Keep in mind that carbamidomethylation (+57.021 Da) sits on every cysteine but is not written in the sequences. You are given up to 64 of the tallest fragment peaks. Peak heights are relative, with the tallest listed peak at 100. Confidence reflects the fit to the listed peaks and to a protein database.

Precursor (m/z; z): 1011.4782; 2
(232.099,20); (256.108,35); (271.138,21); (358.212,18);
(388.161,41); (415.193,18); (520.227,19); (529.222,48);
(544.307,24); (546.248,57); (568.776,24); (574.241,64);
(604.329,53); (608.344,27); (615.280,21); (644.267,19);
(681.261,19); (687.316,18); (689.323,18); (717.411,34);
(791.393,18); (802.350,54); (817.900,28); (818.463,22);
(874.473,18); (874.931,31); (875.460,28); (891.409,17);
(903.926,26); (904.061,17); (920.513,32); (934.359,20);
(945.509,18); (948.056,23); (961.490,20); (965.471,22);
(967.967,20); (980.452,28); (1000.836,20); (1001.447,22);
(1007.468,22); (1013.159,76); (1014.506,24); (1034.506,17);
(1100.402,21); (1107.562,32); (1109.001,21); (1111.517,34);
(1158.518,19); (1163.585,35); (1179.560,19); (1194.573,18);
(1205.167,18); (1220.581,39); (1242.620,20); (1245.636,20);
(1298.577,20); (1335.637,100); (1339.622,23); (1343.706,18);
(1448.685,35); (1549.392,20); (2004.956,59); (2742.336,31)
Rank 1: SWNWLN[Deamidated]GEDTTIQETVK
Confidence: very high, 99%
Calculated mass: 2020.9378 Da | Mass error: +2.0 ppm | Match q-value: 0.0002 | Species: Homo sapiens | Measured neutral mass: 2020.942 Da | Stretches of unproven order: E8-T10, Q13-K17
Interpreted peaks: 256.11 is b2-H2O, 388.16 is b3, 546.25 is a4, 574.24 is b4, 604.33 is y5, 687.32 is b5, 717.41 is y6, 802.35 is b6, 817.90 is y14++, 818.46 is y7, 874.93 is y15++, 967.97 is y16++, 1163.59 is y10, 1220.58 is y11, 1335.64 is y12, 1448.69 is y13

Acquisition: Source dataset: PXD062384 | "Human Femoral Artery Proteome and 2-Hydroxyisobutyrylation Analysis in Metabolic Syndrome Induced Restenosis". Derived from Homo sapiens. The peptides come from proteins digested with trypsin. The measurements were made on timsTOF Pro. Note that fragments of known charge are reported as if singly charged.